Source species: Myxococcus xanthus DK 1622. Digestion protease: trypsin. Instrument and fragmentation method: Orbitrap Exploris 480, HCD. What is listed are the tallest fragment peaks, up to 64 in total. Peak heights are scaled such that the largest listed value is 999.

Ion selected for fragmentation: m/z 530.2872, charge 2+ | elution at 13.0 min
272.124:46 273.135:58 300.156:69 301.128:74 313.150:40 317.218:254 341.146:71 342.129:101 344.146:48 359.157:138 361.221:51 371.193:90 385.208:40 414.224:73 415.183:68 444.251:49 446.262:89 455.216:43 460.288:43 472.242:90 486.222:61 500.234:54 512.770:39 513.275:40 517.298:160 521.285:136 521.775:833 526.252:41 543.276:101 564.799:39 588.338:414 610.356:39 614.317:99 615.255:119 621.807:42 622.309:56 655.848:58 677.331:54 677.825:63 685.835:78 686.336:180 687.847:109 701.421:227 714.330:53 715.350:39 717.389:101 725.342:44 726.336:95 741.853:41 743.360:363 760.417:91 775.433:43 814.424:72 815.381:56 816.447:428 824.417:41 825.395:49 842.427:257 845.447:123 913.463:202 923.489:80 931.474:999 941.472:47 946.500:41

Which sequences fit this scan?
KDDLAAEVAK (confidence 99%)

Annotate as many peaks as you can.
AAE internal: 272.124
DLA internal: 300.156
y3: 317.218
b3-H2O: 341.146
b3-NH3: 342.129
DDL internal: 344.146
b3: 359.157
DLAA internal: 371.193
LAAE internal: 385.208
DDLA internal: 415.183
y4: 446.262
b4-NH3: 455.216
b4: 472.242
y5: 517.298
parent-H2O²⁺: 521.285
parent-NH3²⁺: 521.775
b5-NH3: 526.252
b5: 543.276
y6: 588.338
b6: 614.317
y7: 701.421
b7-H2O: 725.342
b7-NH3: 726.336
b7: 743.360
y8: 816.447
b8-H2O: 824.417
b8-NH3: 825.395
b8: 842.427
b9: 913.463
y9: 931.474
Probably mixed in: LTQEQVSVR (2+), giving y3 361.221, y4 460.288, y6 717.389, y7 845.447, y8 946.500